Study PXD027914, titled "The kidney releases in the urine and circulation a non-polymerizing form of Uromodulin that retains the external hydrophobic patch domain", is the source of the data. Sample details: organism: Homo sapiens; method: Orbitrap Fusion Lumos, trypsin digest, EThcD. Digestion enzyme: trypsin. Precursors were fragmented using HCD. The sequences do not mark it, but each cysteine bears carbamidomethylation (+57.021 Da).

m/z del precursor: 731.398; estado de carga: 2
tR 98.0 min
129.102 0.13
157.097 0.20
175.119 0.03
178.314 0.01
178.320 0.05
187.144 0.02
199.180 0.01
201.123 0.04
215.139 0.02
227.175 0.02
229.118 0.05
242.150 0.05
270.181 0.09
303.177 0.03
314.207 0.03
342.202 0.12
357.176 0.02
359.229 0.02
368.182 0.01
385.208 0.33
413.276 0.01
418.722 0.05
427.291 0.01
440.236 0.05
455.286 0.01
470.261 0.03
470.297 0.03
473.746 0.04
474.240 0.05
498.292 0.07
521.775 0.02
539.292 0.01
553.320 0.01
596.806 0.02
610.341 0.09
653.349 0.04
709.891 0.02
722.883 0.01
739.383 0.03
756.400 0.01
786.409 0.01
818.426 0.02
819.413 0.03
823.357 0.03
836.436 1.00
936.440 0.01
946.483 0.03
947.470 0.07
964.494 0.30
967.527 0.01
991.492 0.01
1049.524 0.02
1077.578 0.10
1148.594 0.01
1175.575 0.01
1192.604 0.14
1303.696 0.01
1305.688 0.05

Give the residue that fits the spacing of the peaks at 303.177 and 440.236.
The difference is 137.059, which corresponds to histidine (H), residue mass 137.059.

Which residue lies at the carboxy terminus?
R (arginine).

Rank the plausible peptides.
(+43.01)-ILDIQPEGLHQR (prob. 85%)

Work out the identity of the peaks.
a1 (129.102); b1 (157.097); y1 (175.119); int. LD-CO (201.123); int. LD (229.118); int. IQ (242.150); b2 (270.181); y2 (303.177); int. LDI (342.202); int. DIQ (357.176); b3 (385.208); y7++ (418.722); y3 (440.236); int. LDIQ (470.261); a4 (470.297); y8-H2O++ (473.746); y8-NH3++ (474.240); b4 (498.292); y9++ (539.292); y4 (553.320); y10++ (596.806); y5 (610.341); y11++ (653.349); precursor-NH3++ (722.883); y6 (739.383); y7-H2O (818.426); y7-NH3 (819.413); y7 (836.436); y8-H2O (946.483); y8-NH3 (947.470); y8 (964.494); y9 (1077.578); y10-NH3 (1175.575); y10 (1192.604); y11 (1305.688)

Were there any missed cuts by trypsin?
It has none.

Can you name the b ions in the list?
b1, b2, b3 and b4.

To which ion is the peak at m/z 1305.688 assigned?
The signal at m/z 1305.688 corresponds to y11, namely the last 11 residues (LDIQPEGLHQR), charge 1+.

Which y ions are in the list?
y1, y2, y3, y4, y5, y6, y7, y8, y9, y10 and y11.